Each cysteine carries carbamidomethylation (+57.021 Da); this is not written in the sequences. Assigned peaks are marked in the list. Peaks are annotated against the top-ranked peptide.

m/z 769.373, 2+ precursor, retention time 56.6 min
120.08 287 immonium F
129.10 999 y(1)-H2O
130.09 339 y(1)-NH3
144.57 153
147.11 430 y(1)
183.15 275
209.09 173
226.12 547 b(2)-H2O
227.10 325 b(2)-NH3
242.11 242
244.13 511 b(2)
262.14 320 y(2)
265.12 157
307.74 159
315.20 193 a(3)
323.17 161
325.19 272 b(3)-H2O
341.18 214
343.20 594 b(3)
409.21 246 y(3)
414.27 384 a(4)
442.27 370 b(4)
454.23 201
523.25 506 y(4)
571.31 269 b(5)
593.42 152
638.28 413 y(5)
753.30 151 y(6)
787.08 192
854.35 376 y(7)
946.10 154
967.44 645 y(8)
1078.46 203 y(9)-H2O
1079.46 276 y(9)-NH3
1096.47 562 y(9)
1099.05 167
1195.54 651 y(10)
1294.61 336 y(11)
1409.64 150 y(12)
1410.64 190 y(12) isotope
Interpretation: KDVVELTDDNFDK, probability 0.99
Formula: C66H104N16O26
Share of listed intensity explained: 81%
From protein: Protein disulfide-isomerase A6 (pdia6, A0A8P4GEN7)
Protein positions: 169-181
Organism: Dicentrarchus labrax

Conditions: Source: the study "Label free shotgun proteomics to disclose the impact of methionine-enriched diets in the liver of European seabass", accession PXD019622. Origin (species): Dicentrarchus labrax. Protein digestion was performed with trypsin. The instrument used was Q Exactive.